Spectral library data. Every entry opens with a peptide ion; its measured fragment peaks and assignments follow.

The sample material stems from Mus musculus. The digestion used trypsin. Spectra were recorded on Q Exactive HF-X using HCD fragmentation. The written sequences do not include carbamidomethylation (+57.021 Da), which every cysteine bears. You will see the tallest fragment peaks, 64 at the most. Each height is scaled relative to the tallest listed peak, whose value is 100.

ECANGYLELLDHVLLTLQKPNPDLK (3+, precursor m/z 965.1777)
120.081 28
129.066 33
129.103 33 y1-H2O+
133.043 29 immonium C(cam)
136.076 13 immonium Y
147.077 15
147.113 17 y1+
155.081 22
157.097 21
199.181 13
215.139 14
225.160 19
244.075 13
260.197 30 y2+
268.165 24
270.182 100
272.070 37 b2-H2O+
290.080 41 b2+
303.932 32
315.113 16
343.107 18 b3-H2O+
371.230 12
383.267 15
472.276 16 y4+
478.161 13
513.280 15
514.173 38 b5-H2O+
515.168 13
632.214 23
683.376 46 y6+
699.327 13
811.473 20 y7+
859.410 14
922.535 18 y16++
937.444 17
939.518 13 y8+
957.938 15
959.516 21 parent-NH3+++
959.838 24
979.076 13 y17++
979.587 24
1000.158 32
1043.606 24 y18++
1044.102 35 y18++ M+1
1053.832 25
1071.023 13
1100.139 34 y19++
1100.644 62 y19++ M+1
1128.531 19
1153.647 19 y10+
1182.169 17
1210.181 16 y21++
1210.684 38 y21++ M+1
1213.594 33
1249.096 13
1249.604 23
1267.718 41
1292.631 35
1302.716 19 y23++
1303.224 40 y23++ M+1
1366.149 60
1379.818 15 y12+
1451.710 14
1499.729 42
Assignment confidence: 0.99